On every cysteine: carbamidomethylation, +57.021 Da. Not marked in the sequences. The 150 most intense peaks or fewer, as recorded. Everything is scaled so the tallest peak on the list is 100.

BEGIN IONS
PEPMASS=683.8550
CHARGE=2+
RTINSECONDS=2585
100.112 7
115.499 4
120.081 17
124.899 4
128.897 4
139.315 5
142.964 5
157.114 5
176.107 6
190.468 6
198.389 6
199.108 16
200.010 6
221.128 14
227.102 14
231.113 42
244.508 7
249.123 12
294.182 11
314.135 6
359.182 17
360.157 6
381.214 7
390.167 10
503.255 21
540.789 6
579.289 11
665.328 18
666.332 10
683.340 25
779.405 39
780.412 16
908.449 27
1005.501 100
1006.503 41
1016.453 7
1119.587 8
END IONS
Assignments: 579.289 = y4, 779.405 = y6, 908.449 = y7, 1005.501 = y8, 503.255 = y8^2, 249.123 = b2, 359.182 = y2-18, 231.113 = b2-18, 221.128 = a2, 199.108 = int. PE-28, 227.102 = int. PE, 314.135 = int. PES, 120.081 = immonium F, 780.412 = y6+i, 1006.503 = y8+i
Sequences that fit:
- FTLPESLTTW[+15.9949]R, likely, 70%
- anything else, long shot, 30%
Measured neutral mass: 1365.695 Da

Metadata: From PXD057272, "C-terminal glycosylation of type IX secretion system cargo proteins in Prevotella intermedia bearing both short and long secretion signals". Origin (species): Prevotella intermedia ATCC 25611 = DSM 20706. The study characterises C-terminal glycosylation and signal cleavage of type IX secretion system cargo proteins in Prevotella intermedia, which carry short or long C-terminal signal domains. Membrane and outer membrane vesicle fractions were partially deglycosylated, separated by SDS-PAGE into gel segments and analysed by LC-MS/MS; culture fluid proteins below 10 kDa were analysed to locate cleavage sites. The sample: strain: ATCC 25611; medium: brain-heart infusion and tryptic soy broth with hemin, vitamin K and cysteine; time: 24 h growth. Protease: trypsin. Data acquired on Orbitrap Fusion Lumos.